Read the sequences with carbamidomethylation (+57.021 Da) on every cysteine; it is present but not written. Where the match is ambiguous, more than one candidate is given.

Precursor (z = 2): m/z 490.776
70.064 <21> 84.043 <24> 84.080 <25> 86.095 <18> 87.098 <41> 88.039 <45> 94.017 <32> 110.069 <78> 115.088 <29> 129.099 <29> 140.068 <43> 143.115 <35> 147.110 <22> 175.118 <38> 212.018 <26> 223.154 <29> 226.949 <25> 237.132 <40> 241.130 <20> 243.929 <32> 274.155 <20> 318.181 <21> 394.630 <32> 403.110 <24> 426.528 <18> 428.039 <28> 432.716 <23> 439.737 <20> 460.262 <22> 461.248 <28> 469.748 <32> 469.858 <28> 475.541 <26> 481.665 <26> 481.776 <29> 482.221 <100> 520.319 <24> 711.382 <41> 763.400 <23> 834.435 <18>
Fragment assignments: none
Sequence: none found

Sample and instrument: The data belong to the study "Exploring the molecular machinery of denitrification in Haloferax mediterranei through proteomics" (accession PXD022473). Sample origin: Haloferax mediterranei ATCC 33500. Conditions of this sample: strain: R-4 (ATCC 33500); material: membrane fraction (detergent micelles); genotype: wild type; treatment: anaerobic with 50 mM nitrate (denitrifying); time: 6 days anaerobic incubation; medium: 20% salt water with 0.5% yeast extract; extract: Triton X-100 solubilised membrane proteins; method: reversed-phase peptide LC, positive ESI QTOF, Auto MS/MS. Proteins were digested with trypsin. Spectra were acquired by CID fragmentation.